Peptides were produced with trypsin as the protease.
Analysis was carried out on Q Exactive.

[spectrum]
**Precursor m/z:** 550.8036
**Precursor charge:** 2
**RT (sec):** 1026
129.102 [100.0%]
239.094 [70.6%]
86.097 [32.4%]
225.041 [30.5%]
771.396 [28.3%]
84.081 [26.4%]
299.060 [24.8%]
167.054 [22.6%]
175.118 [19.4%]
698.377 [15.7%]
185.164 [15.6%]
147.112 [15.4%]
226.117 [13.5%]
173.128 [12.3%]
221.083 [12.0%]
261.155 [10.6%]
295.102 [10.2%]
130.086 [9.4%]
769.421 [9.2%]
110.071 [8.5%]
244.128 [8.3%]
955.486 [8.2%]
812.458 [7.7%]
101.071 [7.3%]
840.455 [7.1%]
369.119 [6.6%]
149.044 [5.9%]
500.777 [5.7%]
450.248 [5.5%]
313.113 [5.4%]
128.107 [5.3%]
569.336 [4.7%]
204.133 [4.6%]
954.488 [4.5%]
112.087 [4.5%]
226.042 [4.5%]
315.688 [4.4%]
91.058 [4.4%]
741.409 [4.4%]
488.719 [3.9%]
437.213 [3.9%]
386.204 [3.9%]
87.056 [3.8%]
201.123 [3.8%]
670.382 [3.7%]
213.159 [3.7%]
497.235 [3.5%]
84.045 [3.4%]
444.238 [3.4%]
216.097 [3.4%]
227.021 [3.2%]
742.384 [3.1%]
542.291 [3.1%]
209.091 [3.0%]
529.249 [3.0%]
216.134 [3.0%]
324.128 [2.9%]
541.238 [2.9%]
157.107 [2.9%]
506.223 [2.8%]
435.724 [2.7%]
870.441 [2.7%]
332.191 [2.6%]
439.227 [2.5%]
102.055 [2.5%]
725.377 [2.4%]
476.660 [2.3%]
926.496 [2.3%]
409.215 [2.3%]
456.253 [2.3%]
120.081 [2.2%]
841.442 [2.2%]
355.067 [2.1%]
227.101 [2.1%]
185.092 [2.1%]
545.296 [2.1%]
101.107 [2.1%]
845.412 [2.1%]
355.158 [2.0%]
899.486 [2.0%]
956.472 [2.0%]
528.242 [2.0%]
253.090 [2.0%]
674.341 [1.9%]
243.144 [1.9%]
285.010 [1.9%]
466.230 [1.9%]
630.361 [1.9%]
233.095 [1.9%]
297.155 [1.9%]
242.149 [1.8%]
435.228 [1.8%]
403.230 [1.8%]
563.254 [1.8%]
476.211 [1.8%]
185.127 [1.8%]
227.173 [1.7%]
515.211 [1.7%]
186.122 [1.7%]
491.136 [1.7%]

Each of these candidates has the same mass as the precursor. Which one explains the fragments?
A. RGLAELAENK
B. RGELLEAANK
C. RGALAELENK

(B)
How many b and y ions match? 5 for A, 11 for B and 5 for C.

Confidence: 0.99
Peak identities: 84.045 immonium E-H2O | 84.081 immonium K-NH3 | 86.097 immonium L/I | 87.056 immonium N | 101.107 immonium K | 102.055 immonium E | 112.087 immonium R-NH3 | 129.102 y1-H2O | 130.086 y1-NH3 | 147.112 y1 | 243.144 y2-H2O | 244.128 y2-NH3 | 261.155 y2 | 332.191 y3 | 386.204 y4-NH3 | 403.230 y4 | 435.724 y8-NH3(2+) | 439.227 b4-NH3 | 444.238 y8(2+) | 456.253 b4 | 542.291 precursor-NH3(2+) | 569.336 b5 | 670.382 a6 | 698.377 b6 | 741.409 y7-NH3 | 769.421 b7 | 812.458 a8 | 840.455 b8 | 870.441 y8-NH3 | 926.496 y9-H2O | 954.488 b9